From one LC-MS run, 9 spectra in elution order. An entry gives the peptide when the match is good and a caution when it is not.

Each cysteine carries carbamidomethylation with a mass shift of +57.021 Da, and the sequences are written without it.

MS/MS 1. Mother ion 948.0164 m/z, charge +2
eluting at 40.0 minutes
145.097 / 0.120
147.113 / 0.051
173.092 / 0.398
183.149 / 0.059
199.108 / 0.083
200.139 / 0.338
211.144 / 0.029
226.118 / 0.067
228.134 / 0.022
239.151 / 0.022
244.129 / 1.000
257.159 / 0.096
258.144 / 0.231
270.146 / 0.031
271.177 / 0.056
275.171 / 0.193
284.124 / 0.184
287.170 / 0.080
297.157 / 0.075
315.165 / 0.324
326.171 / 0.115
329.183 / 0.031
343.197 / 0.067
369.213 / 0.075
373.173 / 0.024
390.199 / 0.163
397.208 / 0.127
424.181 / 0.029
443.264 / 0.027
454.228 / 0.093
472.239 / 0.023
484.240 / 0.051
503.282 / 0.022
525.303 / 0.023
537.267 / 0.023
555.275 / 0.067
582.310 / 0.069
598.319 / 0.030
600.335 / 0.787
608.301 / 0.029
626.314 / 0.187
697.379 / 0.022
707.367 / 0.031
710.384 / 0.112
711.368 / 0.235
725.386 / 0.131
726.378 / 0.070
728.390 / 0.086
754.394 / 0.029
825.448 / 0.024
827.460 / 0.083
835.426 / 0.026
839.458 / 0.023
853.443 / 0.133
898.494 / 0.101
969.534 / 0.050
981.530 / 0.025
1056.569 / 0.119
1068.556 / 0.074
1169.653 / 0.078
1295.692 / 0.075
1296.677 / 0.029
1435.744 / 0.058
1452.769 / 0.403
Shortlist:
1) TAAAKPADIVAAVQ[+0.9840]PLSDR, 55%
Assignments: 1056.569 y_10, 1169.653 y_11, 1452.769 y_14, 173.092 b_2, 244.129 b_3, 315.165 b_4, 443.264 b_5, 726.378 b_8, 839.458 b_9, 1435.744 y_14-NH3, 226.118 b_3-H2O, 297.157 b_4-H2O, 145.097 a_2, 287.170 a_4, 271.177 int(AAK), 284.124 int(PAD), 326.171 int(VQ[+0.9840]P), 397.208 int(PADI)

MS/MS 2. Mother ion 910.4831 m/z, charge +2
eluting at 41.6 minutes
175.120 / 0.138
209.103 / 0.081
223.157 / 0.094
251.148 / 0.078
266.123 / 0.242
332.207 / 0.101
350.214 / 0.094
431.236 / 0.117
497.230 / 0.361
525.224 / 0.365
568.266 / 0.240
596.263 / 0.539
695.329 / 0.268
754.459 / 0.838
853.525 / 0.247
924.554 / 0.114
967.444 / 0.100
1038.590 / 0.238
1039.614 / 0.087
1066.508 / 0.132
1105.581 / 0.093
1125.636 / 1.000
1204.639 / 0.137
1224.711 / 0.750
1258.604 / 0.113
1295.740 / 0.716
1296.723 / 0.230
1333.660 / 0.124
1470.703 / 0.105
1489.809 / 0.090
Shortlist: no confident match

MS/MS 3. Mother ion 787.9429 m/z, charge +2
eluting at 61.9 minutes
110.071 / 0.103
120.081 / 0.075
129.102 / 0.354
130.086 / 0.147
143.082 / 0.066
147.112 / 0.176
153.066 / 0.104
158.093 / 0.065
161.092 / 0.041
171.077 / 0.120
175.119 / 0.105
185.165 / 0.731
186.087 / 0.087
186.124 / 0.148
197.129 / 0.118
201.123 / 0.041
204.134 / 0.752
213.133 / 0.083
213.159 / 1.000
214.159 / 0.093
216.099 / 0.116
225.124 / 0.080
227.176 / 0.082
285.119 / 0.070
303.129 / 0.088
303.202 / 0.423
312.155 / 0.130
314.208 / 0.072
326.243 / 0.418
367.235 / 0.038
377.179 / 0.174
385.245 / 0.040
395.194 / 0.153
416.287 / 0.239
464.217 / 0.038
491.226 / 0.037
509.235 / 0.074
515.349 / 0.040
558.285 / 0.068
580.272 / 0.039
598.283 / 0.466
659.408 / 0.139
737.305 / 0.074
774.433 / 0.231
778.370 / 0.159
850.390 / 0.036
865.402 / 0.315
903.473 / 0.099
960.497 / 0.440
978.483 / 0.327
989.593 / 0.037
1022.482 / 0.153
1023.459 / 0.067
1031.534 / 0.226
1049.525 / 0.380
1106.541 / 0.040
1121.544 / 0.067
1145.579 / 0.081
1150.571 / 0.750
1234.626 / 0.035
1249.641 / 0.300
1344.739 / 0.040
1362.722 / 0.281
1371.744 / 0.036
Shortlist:
1) VILVTAISPTPAGEGK plus a sodium ion in place of a proton (+21.982 Da), site not determined, 90%
Assignments: 147.112 y_1, 204.134 y_2, 580.272 y_6, 778.370 y_8, 865.402 y_9, 978.483 y_10, 1049.525 y_11, 1150.571 y_12, 1249.641 y_13, 1362.722 y_14, 213.159 b_2, 326.243 b_3, 1371.744 b_14, 129.102 y_1-H2O, 130.086 y_1-NH3, 186.124 y_2-H2O, 185.165 a_2, 201.123 int(VT), 227.176 int(IL), 314.208 int(LVT), 385.245 int(LVTA)

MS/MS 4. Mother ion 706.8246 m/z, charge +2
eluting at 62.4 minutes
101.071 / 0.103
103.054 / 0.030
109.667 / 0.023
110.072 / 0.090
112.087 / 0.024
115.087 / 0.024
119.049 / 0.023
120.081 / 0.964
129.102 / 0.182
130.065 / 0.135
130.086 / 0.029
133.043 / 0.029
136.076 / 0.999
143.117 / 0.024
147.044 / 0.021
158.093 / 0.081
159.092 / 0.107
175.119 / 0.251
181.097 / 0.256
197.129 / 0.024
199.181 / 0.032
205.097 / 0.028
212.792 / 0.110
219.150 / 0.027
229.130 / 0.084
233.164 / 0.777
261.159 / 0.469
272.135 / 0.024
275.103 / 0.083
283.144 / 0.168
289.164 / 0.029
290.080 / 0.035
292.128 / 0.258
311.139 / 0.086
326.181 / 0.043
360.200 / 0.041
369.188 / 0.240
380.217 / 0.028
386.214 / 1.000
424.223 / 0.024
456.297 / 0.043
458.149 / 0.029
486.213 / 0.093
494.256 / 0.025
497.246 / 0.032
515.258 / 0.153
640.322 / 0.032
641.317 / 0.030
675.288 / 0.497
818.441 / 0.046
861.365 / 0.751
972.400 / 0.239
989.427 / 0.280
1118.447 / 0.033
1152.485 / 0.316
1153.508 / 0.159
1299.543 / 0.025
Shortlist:
1) LFYQWCEPGGR, 99%
Formula: C65H89N17O17S; Precursor mass error: +0.2 ppm; Stretches of unproven order: none
Assignments: 175.119 y_1, 289.164 y_3, 386.214 y_4, 515.258 y_5, 675.288 y_6, 861.365 y_7, 989.427 y_8, 1152.485 y_9, 1299.543 y_10, 261.159 b_2, 424.223 b_3, 158.093 y_1-NH3, 272.135 y_3-NH3, 369.188 y_4-NH3, 497.246 y_5-H2O, 972.400 y_8-NH3, 486.213 y_8-H2O^2, 233.164 a_2, 283.144 int(FY-CO), 290.080 int(CE), 292.128 int(YQ), 311.139 int(FY), 101.071 Imm-Q, 112.087 Imm-R-NH3, 120.081 Imm-F, 133.043 Imm-C(cam), 136.076 Imm-Y, 159.092 Imm-W

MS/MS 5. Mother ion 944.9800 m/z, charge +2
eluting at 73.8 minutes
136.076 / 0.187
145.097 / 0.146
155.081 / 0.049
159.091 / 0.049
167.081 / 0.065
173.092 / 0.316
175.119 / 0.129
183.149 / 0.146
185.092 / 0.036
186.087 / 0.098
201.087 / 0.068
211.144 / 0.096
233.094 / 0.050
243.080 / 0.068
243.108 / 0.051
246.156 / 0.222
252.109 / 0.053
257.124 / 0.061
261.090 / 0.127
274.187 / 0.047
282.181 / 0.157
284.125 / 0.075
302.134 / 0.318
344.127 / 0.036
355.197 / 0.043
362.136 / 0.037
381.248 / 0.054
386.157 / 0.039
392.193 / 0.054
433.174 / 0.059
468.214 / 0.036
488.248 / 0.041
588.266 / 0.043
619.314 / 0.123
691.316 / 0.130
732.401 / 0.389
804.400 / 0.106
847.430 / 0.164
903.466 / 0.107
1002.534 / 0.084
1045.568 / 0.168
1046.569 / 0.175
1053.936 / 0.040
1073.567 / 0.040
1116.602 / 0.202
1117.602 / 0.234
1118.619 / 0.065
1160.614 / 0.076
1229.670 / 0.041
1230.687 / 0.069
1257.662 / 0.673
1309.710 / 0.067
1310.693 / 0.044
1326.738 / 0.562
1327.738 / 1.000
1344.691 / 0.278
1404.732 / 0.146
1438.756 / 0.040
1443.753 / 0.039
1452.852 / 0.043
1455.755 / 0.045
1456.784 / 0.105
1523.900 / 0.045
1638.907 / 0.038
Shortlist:
1) TAEMEPIGVIDIGSNSVR isolated at M+1, 99%
Formula: C79H134N22O29S; Stretches of unproven order: T1-A2, G8-I10, G13-S16
Assignments: 175.119 y_1, 274.187 y_2, 619.314 y_6, 732.401 y_7, 847.430 y_8, 1116.602 y_11, 1229.670 y_12, 1326.738 y_13, 173.092 b_2, 302.134 b_3, 433.174 b_4, 1309.710 y_13-NH3, 1438.756 y_14-NH3, 155.081 b_2-H2O, 284.125 b_3-H2O, 145.097 a_2, 1117.602 y_11 M+1, 1327.738 y_13 M+1

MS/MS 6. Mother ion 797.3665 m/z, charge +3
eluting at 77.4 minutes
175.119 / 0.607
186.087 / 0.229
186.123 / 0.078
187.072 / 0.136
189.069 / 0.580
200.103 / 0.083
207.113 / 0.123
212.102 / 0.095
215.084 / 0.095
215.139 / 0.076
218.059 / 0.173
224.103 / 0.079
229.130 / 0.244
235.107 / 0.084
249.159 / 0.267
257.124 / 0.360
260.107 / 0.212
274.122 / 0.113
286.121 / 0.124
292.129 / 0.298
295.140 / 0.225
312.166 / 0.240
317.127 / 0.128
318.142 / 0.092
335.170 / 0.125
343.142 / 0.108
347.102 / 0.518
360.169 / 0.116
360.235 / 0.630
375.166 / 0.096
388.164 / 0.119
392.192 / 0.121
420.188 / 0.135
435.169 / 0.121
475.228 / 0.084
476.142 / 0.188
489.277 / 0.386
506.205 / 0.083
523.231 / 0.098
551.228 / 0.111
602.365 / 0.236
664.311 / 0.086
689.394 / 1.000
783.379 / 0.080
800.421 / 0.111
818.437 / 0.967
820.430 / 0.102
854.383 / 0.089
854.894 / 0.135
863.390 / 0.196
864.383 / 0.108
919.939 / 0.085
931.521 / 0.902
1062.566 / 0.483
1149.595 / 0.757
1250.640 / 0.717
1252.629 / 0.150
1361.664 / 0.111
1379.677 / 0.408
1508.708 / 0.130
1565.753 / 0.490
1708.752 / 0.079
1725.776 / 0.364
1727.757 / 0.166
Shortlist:
1) MGAGAYICGEETSMLESIEGKR isolated at M+1, 99%
Formula: C98H161N27O36S3; Stretches of unproven order: M1-G2, G9-E10, G20-K21
Assignments: 175.119 y_1, 360.235 y_3, 489.277 y_4, 602.365 y_5, 689.394 y_6, 818.437 y_7, 931.521 y_8, 1062.566 y_9, 1149.595 y_10, 1250.640 y_11, 1379.677 y_12, 1565.753 y_14, 783.379 y_14^2, 1725.776 y_15, 863.390 y_15^2, 919.939 y_16^2, 189.069 b_2, 260.107 b_3, 317.127 b_4, 388.164 b_5, 551.228 b_6, 664.311 b_7, 800.421 y_7-H2O, 1361.664 y_12-H2O, 1708.752 y_15-NH3, 854.383 y_15-H2O^2, 360.169 a_5, 523.231 a_6, 186.087 int(GAG), 186.123 int(GK), 187.072 int(GE), 200.103 int(AGA), 207.113 int(AY-CO), 218.059 int(CG), 235.107 int(AY), 257.124 int(GAGA), 274.122 int(IC), 292.129 int(GAY), 347.102 int(CGE), 476.142 int(CGEE)

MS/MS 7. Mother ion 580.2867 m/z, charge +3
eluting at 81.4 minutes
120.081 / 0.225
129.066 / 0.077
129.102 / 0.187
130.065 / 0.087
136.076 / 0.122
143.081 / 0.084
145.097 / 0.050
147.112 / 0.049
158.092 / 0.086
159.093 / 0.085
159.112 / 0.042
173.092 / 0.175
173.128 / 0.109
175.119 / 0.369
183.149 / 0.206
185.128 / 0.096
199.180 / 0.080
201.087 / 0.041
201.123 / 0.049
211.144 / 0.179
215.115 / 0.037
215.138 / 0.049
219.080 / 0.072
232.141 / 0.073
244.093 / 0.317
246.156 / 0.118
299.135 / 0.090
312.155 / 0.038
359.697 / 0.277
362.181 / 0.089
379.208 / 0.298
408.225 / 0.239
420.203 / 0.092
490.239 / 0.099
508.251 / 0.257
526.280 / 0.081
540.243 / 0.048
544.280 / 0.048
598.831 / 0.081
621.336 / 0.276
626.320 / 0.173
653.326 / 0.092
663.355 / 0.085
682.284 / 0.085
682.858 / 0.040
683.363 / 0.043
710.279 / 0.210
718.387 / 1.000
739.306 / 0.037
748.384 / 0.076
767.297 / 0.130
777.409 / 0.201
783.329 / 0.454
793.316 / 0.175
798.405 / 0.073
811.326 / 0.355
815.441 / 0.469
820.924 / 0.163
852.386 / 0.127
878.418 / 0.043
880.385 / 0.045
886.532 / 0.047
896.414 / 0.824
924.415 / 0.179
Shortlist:
1) AGDMIAETLPPLEFGR plus a sodium ion in place of a proton (+21.982 Da), site not determined, 90%
Assignments: 175.119 y_1, 232.141 y_2, 379.208 y_3, 508.251 y_4, 621.336 y_5, 718.387 y_6, 359.697 y_6^2, 815.441 y_7, 408.225 y_7^2, 626.320 y_11^2, 682.858 y_12^2, 748.384 y_13^2, 129.066 b_2, 244.093 b_3, 710.279 b_7, 811.326 b_8, 924.415 b_9, 158.092 y_1-NH3, 215.115 y_2-NH3, 362.181 y_3-NH3, 490.239 y_4-H2O, 793.316 b_8-H2O, 682.284 a_7, 783.329 a_8, 896.414 a_9, 183.149 int(LP-CO), 185.128 int(IA), 211.144 int(LP), 215.138 int(TL), 544.280 int(PLEFG), 120.081 Imm-F, 683.363 y_12^2 M+1

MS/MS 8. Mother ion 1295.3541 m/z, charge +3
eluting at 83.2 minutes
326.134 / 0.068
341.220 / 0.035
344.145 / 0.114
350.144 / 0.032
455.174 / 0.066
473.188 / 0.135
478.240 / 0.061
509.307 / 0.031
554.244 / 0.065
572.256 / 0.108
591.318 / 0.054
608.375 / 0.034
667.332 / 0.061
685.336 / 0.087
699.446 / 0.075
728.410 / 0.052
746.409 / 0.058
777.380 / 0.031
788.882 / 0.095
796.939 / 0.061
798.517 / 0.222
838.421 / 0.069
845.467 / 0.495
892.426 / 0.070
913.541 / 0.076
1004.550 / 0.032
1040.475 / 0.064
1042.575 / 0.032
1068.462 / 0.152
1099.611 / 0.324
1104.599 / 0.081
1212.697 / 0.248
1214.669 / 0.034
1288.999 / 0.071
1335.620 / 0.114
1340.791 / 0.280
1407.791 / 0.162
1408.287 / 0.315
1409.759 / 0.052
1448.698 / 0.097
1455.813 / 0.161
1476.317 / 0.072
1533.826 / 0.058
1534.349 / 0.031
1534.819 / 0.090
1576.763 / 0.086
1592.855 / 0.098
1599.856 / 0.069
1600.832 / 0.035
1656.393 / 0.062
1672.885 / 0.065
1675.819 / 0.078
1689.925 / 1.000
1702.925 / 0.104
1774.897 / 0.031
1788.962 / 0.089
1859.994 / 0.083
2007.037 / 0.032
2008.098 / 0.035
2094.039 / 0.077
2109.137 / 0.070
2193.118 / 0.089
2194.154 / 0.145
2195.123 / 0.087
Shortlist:
1) EVDEVLMDHPAVLQVVTFAVPHDKLGEDVAAAVVLR isolated at M+2, 99%
Formula: C174H281N45O53S; Stretches of unproven order: E1-D3, P10-V12, T17-A19, A30-R36
Assignments: 699.446 y_7, 798.517 y_8, 913.541 y_9, 1042.575 y_10, 1099.611 y_11, 1212.697 y_12, 1340.791 y_13, 1455.813 y_14, 728.410 y_14^2, 1592.855 y_15, 796.939 y_15^2, 1689.925 y_16, 845.467 y_16^2, 1788.962 y_17, 1407.791 y_27^2, 1476.317 y_28^2, 1533.826 y_29^2, 344.145 b_3, 473.188 b_4, 572.256 b_5, 685.336 b_6, 1068.462 b_9, 1335.620 b_12, 1448.698 b_13, 1576.763 b_14, 788.882 b_14^2, 1675.819 b_15, 838.421 b_15^2, 1774.897 b_16, 2094.039 b_19, 2193.118 b_20, 1672.885 y_16-NH3, 326.134 b_3-H2O, 455.174 b_4-H2O, 554.244 b_5-H2O, 667.332 b_6-H2O, 1288.999 precursor-NH3^3, 341.220 int(VLQ), 350.144 int(DHP), 478.240 int(PHDK), 509.307 int(PAVLQ), 608.375 int(PAVLQV), 1408.287 y_27^2 M+1

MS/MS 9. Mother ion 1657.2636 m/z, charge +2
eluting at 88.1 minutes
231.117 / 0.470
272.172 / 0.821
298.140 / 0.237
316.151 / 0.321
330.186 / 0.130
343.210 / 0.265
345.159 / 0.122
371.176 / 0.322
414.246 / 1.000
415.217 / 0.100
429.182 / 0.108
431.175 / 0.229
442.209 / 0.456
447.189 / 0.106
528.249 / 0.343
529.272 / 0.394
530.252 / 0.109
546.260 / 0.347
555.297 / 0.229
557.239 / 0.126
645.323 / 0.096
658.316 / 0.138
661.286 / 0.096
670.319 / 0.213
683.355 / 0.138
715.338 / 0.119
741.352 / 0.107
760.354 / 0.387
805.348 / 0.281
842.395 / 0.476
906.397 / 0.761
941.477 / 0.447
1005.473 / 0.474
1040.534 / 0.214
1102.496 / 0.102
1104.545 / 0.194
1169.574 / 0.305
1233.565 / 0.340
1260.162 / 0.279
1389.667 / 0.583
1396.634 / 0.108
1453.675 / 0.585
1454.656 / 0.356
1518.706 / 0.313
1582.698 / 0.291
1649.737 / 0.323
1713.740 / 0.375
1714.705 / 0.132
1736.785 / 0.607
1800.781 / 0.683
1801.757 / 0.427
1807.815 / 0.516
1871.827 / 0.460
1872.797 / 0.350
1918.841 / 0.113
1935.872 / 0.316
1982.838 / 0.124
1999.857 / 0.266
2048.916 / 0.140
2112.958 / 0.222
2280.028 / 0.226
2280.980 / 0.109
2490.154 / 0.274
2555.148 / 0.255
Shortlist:
1) VMVSEIDPICALQ[+0.9840]AAMEGYEVVTM[+15.9949]EDAAPR isolated at M+1, 65%
2) VMVSEIDPICALQAAMEGYEVVTM[+15.9949]EDAAPR isolated at M+2, 25%
Deamidation and a 13C precursor both add about 1 Da.
Assignments, taking the likeliest candidate: 272.172 y_2, 343.210 y_3, 414.246 y_4, 529.272 y_5, 658.316 y_6, 805.348 y_7, 906.397 y_8, 1005.473 y_9, 1104.545 y_10, 1233.565 y_11, 1396.634 y_12, 1453.675 y_13, 1582.698 y_14, 1713.740 y_15, 231.117 b_2, 330.186 b_3, 546.260 b_5, 741.352 y_7-CH4SO, 1040.534 y_10-CH4SO, 1169.574 y_11-CH4SO, 1389.667 y_13-CH4SO, 1518.706 y_14-CH4SO, 528.249 b_5-H2O, 2490.154 b_23-H2O, 298.140 int(VSE-H2O), 316.151 int(VSE), 345.159 int(ICA), 371.176 int(PIC), 442.209 int(PICA), 447.189 int(MVSE), 555.297 int(PICAL)

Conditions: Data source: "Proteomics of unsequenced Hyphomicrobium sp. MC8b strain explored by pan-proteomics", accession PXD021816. Species of origin: Hyphomicrobium sp. MC8b. Differential label-free shotgun proteomics of the unsequenced dichloromethane-degrading bacterium Hyphomicrobium sp. MC8b grown with dichloromethane or methanol as sole carbon source (five biological replicates each in the study), searched against a pan-proteome database of 13 Hyphomicrobium genomes. The aim was to identify proteins needed for dichloromethane degradation, notably the DcmA dehalogenase. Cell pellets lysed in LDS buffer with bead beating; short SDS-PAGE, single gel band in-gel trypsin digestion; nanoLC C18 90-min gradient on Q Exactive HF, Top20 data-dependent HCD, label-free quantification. Sample conditions: strain: MC8b; material: cells; medium: mineral minimal medium; time: exponential phase; genome: PRJEB40967. The digestion used trypsin. Instrument: Q Exactive HF.